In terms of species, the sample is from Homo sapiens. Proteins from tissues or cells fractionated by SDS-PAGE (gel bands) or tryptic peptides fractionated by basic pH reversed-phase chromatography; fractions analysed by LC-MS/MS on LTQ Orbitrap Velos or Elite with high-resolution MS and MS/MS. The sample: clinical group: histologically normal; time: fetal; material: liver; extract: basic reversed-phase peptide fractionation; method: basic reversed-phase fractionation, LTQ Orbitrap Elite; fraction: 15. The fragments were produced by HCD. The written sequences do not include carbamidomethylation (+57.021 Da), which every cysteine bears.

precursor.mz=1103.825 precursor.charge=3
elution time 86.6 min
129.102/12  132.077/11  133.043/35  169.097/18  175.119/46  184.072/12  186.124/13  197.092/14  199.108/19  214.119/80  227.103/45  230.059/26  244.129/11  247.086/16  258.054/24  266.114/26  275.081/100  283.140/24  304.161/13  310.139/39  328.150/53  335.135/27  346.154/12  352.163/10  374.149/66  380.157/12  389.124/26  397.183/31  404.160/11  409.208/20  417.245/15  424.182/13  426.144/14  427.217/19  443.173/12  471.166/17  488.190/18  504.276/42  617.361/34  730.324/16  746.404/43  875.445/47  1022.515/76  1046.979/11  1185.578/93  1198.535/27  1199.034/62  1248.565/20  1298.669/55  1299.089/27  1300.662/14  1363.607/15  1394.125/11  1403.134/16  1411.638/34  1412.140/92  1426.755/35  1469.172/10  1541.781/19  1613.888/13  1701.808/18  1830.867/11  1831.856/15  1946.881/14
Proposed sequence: VNCNPETVSTDFDECDKLYFEELSLER - 0.99
Modifications: only the fixed ones
Formula: C141H213N35O53S2
Monoisotopic mass: 3308.4489 Da
Intensity explained: 76%
Backbone bonds with an ion: 19 of 26
Protein: Carbamoyl-phosphate synthase [ammonia], mitochondrial (CPS1, P31327)
Protein positions: 1013-1039
Matched peaks:
129.102/12 [?]  132.077/11 [?]  133.043/35 [immonium C(cam)]  169.097/18 [?]  175.119/46 [y1]  184.072/12 [?]  186.124/13 [a2]  197.092/14 [b2-NH3]  199.108/19 [internal PE-CO]  214.119/80 [b2]  227.103/45 [internal PE]  230.059/26 [?]  244.129/11 [y4-NH3 2+]  247.086/16 [internal NC-CO]  258.054/24 [?]  266.114/26 [?]  275.081/100 [internal NC]  283.140/24 [?]  304.161/13 [y2]  310.139/39 [internal PET-H2O]  328.150/53 [internal PET]  335.135/27 [?]  346.154/12 [a3]  352.163/10 [?]  374.149/66 [b3]  380.157/12 [?]  389.124/26 [internal NCN]  397.183/31 [?]  404.160/11 [internal CDK]  409.208/20 [?]  417.245/15 [y3]  424.182/13 [?]  426.144/14 [?]  427.217/19 [internal PETV]  443.173/12 [?]  471.166/17 [b4-NH3]  488.190/18 [b4]  504.276/42 [y4]  617.361/34 [y5]  730.324/16 [?]  746.404/43 [y6]  875.445/47 [y7]  1022.515/76 [y8]  1046.979/11 [y16 2+]  1185.578/93 [y9]  1198.535/27 [y19 2+]  1199.034/62 [y19 2+ 13C]  1248.565/20 [?]  1298.669/55 [y10]  1299.089/27 [?]  1300.662/14 [?]  1363.607/15 [?]  1394.125/11 [?]  1403.134/16 [y23-NH3 2+]  1411.638/34 [y23 2+]  1412.140/92 [y23 2+ 13C]  1426.755/35 [y11]  1469.172/10 [?]  1541.781/19 [y12]  1613.888/13 [?]  1701.808/18 [y13]  1830.867/11 [y14]  1831.856/15 [y14 13C]  1946.881/14 [?]